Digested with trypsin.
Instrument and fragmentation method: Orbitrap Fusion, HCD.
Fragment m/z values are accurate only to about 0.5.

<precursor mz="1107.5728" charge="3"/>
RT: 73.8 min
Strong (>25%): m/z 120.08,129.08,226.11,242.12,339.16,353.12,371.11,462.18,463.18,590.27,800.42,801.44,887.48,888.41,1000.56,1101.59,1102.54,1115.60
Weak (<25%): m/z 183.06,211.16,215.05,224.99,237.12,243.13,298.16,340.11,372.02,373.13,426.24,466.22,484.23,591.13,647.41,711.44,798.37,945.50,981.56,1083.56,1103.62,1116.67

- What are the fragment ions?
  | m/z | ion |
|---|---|
| 462.18 | y4 |
| 800.42 | y7 |
| 887.48 | y8 |
| 371.11 | b3 |
| 801.44 | y7+i |
| 353.12 | b3-H2O |
| 1101.59 | b9 |
| 590.27 | y5 |
| 888.41 | y8+i |
| 1115.60 | y10 |
| 1000.56 | y9 |
| 1102.54 | b9+i |
| 463.18 | y4+i |
| 120.08 | imm F |
| 237.12 | y2 |
| 466.22 | b4-H2O |
| 484.23 | b4 |
| 1116.67 | y10+i |
| 224.99 | b2-H2O |
| 215.05 | a2 |
| 591.13 | y5+i |
| 1083.56 | b9-H2O |
| 945.50 | b8 |
| 647.41 | b5 |
| 981.56 | b17-H2O^2 |
| 372.02 | b3+i |

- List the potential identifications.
  - ELQLYANLRPC[+57.0215]NFASDSLLDLSPIKPQFA	very high, 99%

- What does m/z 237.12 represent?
  m/z 237.12: y2, the last 2 residues (FA), charge 1+.

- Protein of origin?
  3-isopropylmalate dehydrogenase (LEU2, P04173), residues 99 to 127.

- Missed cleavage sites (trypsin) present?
  The peptide contains none.

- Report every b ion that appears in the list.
  b3, b4, b5, b8 and b9.